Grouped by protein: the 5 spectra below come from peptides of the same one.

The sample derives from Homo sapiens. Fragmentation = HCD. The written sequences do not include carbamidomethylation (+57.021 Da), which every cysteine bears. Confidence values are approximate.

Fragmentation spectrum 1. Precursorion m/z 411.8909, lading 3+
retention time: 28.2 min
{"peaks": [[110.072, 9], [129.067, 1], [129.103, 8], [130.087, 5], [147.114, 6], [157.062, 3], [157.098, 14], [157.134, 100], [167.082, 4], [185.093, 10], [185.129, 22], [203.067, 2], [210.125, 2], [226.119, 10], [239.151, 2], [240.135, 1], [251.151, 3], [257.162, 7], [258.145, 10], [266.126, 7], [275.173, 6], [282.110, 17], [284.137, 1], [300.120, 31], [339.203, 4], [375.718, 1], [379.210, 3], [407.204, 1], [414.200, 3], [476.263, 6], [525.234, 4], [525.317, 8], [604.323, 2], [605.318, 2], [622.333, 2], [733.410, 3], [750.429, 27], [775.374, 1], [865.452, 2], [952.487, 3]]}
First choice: ALPSDPQLHQK
Reliability: very high, 99%
Other candidates: none in contention
Peak identities:
110.072 imm H
129.103 y1-18
130.087 y1-17
147.114 y1
157.098 internal PS-28
157.134 a2
167.082 internal PS-18
185.093 internal PS
185.129 b2
203.067 internal SD
226.119 internal PQ
251.151 internal LH
257.162 y2-18
258.145 y2-17
266.126 internal HQ
275.173 y2
282.110 internal PSD-18
300.120 internal PSD
339.203 internal PQL
375.718 y6^2+
379.210 internal QLH
476.263 internal PQLH
525.234 internal PSDPQ
525.317 y4
604.323 internal PQLHQ
750.429 y6
865.452 y7
952.487 y8

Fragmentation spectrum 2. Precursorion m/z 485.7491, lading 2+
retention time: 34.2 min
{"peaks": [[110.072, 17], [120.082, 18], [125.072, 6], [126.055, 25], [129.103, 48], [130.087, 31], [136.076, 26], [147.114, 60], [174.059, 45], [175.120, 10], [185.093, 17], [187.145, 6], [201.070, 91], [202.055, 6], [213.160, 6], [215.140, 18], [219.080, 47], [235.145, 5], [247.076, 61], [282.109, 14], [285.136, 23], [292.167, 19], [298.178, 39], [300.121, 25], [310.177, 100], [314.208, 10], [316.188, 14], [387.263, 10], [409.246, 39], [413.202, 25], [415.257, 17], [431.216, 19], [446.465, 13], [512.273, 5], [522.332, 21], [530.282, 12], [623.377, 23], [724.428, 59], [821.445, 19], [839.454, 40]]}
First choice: MDTTLVYK
Reliability: very high, 99%
Other candidates: none in contention
Peak identities:
129.103 y1-18
130.087 y1-17
136.076 imm Y
147.114 y1
187.145 internal TL-28
213.160 internal LV
215.140 internal TL
219.080 a2
247.076 b2
292.167 y2-18
298.178 internal TTL-18
310.177 y2
314.208 internal TLV
316.188 internal TTL
409.246 y3
415.257 internal TTLV
431.216 internal DTTL
522.332 y4
623.377 y5
724.428 y6
821.445 y7-18
839.454 y7

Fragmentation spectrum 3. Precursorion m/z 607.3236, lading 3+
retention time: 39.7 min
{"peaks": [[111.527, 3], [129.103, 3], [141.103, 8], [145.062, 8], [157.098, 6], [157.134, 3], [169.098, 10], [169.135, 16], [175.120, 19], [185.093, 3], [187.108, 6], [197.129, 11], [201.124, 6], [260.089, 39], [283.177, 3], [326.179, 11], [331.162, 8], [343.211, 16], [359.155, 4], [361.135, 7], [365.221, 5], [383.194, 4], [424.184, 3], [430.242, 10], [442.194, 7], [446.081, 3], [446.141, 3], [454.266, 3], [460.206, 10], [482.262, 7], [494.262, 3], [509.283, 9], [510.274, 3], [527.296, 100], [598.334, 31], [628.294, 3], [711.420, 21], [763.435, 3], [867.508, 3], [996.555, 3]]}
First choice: SGDVTPAPVEGVLAPSPAR
Reliability: very high, 99%
Other candidates: none in contention
Peak identities:
129.103 internal GV-28
141.103 internal PA-28
145.062 b2
157.098 internal GV
169.098 internal PA
169.135 internal PV-28
175.120 y1
185.093 internal PS
197.129 internal PV
201.124 internal VT
260.089 b3
331.162 a4
343.211 y3
359.155 b4
365.221 internal PAPV
383.194 internal PVEG
430.242 y4
442.194 b5-18
460.206 b5
482.262 internal PVEGV
494.262 internal PAPVE
509.283 y5-18
510.274 y5-17
527.296 y5
598.334 y6
628.294 b7
711.420 y7
867.508 y9
996.555 y10

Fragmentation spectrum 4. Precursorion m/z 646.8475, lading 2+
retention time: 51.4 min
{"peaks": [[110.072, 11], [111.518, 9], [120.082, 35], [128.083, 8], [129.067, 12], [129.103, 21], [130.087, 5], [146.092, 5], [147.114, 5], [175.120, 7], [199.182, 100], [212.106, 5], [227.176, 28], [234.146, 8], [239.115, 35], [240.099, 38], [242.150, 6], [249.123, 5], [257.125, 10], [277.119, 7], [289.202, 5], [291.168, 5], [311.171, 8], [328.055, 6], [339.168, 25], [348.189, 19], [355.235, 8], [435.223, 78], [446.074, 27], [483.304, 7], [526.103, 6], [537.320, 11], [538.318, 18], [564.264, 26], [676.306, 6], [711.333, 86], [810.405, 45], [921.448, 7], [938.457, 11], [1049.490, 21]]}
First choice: LIQQVFESGGSK
Reliability: very high, 99%
Other candidates: none in contention
Peak identities:
120.082 imm F
129.103 y1-18
130.087 y1-17
147.114 y1
199.182 a2
227.176 b2
234.146 y2
242.150 internal IQ
249.123 internal FE-28
257.125 internal QQ
277.119 internal FE
291.168 y3
348.189 y4
355.235 b3
435.223 y5
564.264 y6
711.333 y7
810.405 y8
938.457 y9
1049.490 y10-17

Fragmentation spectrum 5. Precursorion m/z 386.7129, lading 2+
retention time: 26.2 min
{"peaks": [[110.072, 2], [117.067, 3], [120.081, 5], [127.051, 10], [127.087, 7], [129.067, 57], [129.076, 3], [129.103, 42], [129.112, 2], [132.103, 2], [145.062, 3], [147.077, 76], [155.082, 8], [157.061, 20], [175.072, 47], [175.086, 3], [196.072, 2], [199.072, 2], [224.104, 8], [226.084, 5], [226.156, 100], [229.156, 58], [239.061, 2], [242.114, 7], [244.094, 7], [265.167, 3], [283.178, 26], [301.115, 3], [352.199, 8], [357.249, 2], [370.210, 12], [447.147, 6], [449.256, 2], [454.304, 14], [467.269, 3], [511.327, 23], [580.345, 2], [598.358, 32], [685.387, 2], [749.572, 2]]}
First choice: SSSGPKPL
Reliability: very high, 99%
Other candidates: none in contention
Peak identities:
117.067 internal SG-28
127.051 internal SG-18
127.087 internal GP-28
132.103 y1
145.062 internal SG
147.077 a2
155.082 internal GP
157.061 b2-18
175.072 b2
224.104 internal SGP-18
226.156 internal PK
229.156 y2
242.114 internal SGP
244.094 b3-18
283.178 internal GPK
301.115 b4-18
357.249 y3
370.210 internal SGPK
454.304 y4
511.327 y5
580.345 y6-18
598.358 y6
685.387 y7

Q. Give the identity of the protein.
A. Autoimmune regulator (AIRE, O43918).

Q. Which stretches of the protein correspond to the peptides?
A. LIQQVFESGGSK (210-221), SSSGPKPL (248-255), ALPSDPQLHQK (284-294), MDTTLVYK (388-395), SGDVTPAPVEGVLAPSPAR (476-494).

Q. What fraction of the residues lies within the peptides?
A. They cover 11% of the protein, 58 of its 545 residues.